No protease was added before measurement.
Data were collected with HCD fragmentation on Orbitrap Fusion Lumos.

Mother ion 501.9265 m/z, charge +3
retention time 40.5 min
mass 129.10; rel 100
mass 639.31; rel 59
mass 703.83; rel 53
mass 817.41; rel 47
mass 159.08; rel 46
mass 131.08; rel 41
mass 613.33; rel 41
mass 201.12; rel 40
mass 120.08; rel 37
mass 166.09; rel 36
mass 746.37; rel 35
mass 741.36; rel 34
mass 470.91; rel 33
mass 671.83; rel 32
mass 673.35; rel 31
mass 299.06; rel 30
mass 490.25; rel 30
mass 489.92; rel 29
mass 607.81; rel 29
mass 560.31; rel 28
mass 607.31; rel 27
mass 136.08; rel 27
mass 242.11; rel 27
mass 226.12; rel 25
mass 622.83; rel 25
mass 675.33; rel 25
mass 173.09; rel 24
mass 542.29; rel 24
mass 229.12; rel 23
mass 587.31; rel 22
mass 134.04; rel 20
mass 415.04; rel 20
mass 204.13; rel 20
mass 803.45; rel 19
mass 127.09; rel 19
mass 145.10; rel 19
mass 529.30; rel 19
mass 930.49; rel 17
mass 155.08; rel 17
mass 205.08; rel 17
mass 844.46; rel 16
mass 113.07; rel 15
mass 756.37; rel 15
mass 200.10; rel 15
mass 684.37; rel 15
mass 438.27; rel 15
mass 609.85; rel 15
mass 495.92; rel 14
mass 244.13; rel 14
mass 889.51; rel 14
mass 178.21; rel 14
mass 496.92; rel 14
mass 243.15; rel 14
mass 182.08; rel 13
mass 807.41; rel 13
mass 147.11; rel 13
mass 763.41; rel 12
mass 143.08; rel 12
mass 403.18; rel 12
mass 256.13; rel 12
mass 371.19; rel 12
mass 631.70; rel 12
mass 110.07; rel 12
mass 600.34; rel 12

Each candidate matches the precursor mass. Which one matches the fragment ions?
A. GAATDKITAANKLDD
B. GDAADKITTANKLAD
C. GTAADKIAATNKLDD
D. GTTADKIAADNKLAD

D: GTTADKIAADNKLAD.

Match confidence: 99%
Peak identities: 134.04 -> y1, 205.08 -> y2, 560.31 -> y5, 675.33 -> y6, 746.37 -> y7, 817.41 -> y8, 930.49 -> y9, 587.31 -> y11 2+, 622.83 -> y12 2+, 673.35 -> y13 2+, 159.08 -> b2, 542.29 -> y5-H2O, 242.11 -> b3-H2O, 131.08 -> a2, 495.92 -> parent-H2O 3+